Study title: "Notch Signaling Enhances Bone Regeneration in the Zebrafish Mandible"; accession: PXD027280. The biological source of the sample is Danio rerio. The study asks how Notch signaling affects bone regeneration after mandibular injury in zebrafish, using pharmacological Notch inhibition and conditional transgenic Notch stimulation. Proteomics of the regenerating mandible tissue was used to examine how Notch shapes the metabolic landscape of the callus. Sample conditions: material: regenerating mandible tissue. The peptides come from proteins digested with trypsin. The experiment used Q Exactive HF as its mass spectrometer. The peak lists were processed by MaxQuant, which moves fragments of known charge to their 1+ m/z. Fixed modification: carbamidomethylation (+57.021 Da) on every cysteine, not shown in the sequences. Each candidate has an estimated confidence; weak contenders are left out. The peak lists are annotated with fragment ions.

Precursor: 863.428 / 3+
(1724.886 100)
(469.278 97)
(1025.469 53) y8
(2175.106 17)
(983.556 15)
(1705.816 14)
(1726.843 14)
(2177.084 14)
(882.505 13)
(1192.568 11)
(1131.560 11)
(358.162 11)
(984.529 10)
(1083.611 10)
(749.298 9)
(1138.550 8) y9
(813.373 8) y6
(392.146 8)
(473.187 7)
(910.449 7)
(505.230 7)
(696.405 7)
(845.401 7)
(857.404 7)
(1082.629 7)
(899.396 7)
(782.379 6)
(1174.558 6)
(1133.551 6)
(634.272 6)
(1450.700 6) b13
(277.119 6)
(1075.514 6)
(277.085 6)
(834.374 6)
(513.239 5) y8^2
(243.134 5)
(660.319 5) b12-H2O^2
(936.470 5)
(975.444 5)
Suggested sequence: THITTTM(ox)YTLTGLIPDAEYQFR, probability 60%
Observed mass: 2587.262 Da